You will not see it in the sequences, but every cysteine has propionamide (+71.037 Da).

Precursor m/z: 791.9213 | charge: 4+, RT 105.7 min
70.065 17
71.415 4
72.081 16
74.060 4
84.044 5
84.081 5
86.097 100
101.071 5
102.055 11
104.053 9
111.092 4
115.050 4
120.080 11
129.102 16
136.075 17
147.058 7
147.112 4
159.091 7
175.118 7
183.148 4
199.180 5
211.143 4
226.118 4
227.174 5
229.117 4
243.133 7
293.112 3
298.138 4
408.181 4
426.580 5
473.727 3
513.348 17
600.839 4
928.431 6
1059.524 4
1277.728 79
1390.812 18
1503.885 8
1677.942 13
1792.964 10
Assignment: KDGN[+0.9840]ASGTTLLEALDCILPPTRPTDKPLR - moderate
Ions assigned:
86.097 imm L/I
1277.728 y11+
1390.812 y12+
513.348 y4+
70.065 imm P
1677.942 y14+
102.055 imm E
1792.964 y15+
1503.885 y13+
243.133 int(LE)
175.118 y1+
928.431 b10-H2O+
199.180 int(LL-CO)
84.081 imm K-NH3
227.174 int(LL)
426.580 y11+++
84.044 imm E-H2O
1059.524 b11+
226.118 b2-H2O+
229.117 int(LD)
74.060 imm T
183.148 int(LP-CO)
211.143 int(LP)
408.181 b9-H2O++
473.727 b10++

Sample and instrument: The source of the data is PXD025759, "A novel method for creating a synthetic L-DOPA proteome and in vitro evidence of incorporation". The sample analysed here came from Homo sapiens. The sample: strain: SH-SY5Y; material: cell lysate tryptic digest (pooled, untreated cells); treatment: none (unconverted control digest); dose: none. The digest was prepared with trypsin. Instrument = Q Exactive.